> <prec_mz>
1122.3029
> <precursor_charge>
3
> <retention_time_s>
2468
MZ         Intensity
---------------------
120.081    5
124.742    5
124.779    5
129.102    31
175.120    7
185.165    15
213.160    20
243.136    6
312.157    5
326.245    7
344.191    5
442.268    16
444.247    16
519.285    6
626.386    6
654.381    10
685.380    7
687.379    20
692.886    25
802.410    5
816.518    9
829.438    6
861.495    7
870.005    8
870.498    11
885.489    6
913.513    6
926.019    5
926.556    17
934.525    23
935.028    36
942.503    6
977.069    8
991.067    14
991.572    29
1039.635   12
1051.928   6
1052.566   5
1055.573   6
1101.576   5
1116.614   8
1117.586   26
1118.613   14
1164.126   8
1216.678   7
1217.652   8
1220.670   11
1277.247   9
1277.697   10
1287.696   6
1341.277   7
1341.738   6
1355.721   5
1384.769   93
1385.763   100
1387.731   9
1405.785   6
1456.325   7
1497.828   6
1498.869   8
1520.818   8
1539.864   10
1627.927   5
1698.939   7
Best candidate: IVLETEKLLNSDALKAEIPAVGEDIKVMGLR
Probability correct: 99%
Backbone bonds with an ion: 16 of 30
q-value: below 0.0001
Measured neutral mass: 3363.887 Da
Residues the ladder does not order: I1-V2, E4-E6, K7-L8, N10-D12, A13-L14, K15-A16, G22-E23, I25-L30
Ions assigned: 175.120 is y1; 185.165 is a2; 213.160 is b2; 243.136 is LE internal; 326.245 is b3; 442.268 is LKAE internal; 685.380 is b6; 692.886 is y13++; 816.518 is y7; 861.495 is b16-NH3++; 870.005 is b16++; 913.513 is y17++; 926.019 is b17-NH3++; 926.556 is b8; 934.525 is b17++; 935.028 is b17++ 13C; 991.067 is b18++; 991.572 is b18++ 13C; 1039.635 is b9; 1116.614 is precursor-NH3+++; 1117.586 is y10; 1216.678 is y11; 1217.652 is b23++; 1287.696 is y12; 1355.721 is b12; 1384.769 is y13; 1385.763 is y13 13C; 1497.828 is y14; 1539.864 is b14

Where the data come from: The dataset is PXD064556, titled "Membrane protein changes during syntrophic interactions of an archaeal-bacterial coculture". The study covers Nitratidesulfovibrio vulgaris str. Hildenborough and Methanococcus maripaludis S2. Sample conditions: treatment: monoculture; material: whole cells; medium: CCMA medium, anaerobic, 37 °C; time: stationary phase. Enzyme used for proteolysis: trypsin. Recorded with HCD fragmentation (instrument: Orbitrap Exploris 480).